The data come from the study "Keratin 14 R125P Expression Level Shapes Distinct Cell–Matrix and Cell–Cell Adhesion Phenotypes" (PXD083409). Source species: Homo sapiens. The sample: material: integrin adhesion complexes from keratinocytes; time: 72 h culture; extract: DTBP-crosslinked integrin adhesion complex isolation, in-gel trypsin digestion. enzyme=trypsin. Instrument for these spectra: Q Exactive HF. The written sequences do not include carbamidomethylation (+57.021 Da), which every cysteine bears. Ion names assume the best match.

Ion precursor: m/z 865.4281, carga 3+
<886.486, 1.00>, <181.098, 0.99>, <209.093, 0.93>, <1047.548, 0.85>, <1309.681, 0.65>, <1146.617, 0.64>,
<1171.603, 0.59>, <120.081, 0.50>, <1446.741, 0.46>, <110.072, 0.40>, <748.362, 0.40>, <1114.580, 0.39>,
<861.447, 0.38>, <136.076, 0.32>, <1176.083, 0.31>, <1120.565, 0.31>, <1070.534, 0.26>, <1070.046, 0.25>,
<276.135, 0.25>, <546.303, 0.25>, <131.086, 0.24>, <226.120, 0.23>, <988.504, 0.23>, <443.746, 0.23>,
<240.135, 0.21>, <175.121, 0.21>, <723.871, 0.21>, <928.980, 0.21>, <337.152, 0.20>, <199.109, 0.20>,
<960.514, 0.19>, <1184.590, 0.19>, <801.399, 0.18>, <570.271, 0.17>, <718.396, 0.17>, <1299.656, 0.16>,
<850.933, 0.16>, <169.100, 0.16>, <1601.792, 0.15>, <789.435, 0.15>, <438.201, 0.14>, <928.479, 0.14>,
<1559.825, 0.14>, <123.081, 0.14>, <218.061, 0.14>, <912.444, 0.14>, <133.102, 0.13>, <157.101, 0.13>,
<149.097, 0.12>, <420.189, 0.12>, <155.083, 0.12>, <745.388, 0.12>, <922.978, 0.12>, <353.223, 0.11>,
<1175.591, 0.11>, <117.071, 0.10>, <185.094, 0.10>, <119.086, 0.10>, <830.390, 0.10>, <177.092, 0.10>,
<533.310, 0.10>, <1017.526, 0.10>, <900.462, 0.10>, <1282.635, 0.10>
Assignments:
- 175.121: y1
- 546.303: y5
- 748.362: y7
- 861.447: y8
- 960.514: y9
- 1047.548: y10
- 1146.617: y11
- 1309.681: y12
- 1446.741: y13
- 723.871: y13(2+)
- 1559.825: y14
- 922.978: y17(2+)
- 988.504: y18(2+)
- 1070.046: y19(2+)
- 1120.565: y20(2+)
- 1184.590: y21(2+)
- 1175.591: y21-H2O(2+)
- 1176.083: y21-NH3(2+)
- 209.093: b2-H2O
- 337.152: b3-H2O
- 438.201: b4-H2O
- 199.109: a2
- 226.120: int. PQ
- 110.072: immonium H
- 136.076: immonium Y
Peptide matches:
#1 (+42.01)-SPQTYMDGLLHYVSVISDNSGLR | leaning